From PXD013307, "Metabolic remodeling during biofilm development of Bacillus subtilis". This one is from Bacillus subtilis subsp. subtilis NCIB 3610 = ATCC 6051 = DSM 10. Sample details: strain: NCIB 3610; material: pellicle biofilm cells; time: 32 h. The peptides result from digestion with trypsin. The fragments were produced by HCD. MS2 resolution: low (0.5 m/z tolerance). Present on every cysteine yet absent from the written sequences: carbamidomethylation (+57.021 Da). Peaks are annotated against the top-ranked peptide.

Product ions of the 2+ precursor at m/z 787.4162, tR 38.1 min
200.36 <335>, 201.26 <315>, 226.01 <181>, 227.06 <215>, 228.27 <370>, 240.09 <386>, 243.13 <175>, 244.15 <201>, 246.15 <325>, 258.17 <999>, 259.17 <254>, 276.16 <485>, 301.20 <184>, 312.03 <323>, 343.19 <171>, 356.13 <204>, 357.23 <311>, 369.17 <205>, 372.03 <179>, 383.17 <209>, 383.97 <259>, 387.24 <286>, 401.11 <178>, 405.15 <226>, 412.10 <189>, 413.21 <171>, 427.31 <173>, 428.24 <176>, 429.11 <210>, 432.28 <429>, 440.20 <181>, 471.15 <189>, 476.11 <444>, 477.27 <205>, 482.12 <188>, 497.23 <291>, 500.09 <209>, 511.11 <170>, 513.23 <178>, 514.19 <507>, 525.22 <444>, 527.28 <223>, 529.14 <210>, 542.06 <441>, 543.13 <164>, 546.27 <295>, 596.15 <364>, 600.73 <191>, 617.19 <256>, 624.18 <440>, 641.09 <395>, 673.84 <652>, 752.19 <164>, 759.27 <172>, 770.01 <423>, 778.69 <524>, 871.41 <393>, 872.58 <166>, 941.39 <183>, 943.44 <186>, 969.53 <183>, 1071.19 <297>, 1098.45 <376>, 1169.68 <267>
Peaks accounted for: 276.16: y2 | 405.15: y3 | 476.11: y4 | 673.84: y11 2+ | 228.27: b2 | 969.53: b8 | 1098.45: b9 | 1169.68: b10 | 387.24: y3-H2O | 778.69: prec-H2O 2+
Call: QVPFRELVEAEEK
Certainty: 0.90
Precursor error: +2.0 ppm
Bond coverage: 5 of 12
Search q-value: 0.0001
Protein match: Adenylosuccinate lyase (purB, P12047)
Residues: 386-398